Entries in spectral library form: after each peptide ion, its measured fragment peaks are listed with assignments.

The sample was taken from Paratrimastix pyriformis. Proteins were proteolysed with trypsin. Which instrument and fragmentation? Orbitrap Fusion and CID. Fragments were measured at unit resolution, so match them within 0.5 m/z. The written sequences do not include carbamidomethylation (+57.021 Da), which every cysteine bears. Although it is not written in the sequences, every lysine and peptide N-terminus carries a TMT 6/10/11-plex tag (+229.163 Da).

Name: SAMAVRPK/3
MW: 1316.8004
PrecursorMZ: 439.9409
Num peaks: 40
230.22 7
237.27 5 y2^2+
239.20 2
272.26 2
306.82 4
315.30 1
376.31 6 y1
388.31 2 b2
407.88 3
409.32 5
417.66 1
418.87 2
420.28 3
423.24 26 b6^2+
423.98 4
425.64 1
429.94 2
430.89 1
433.95 5
465.95 1
471.99 4 b7^2+
473.33 40 y2
474.39 4 y2 isotope
480.91 11
501.40 3
519.35 6 b3
544.92 12
571.84 5
573.34 2
580.73 100
582.39 30
590.29 17 b4
591.29 1 b4 isotope
594.82 3
607.31 2
612.53 5
689.31 5 b5
690.39 2 b5 isotope
706.50 3
828.54 2
Confidence: very strong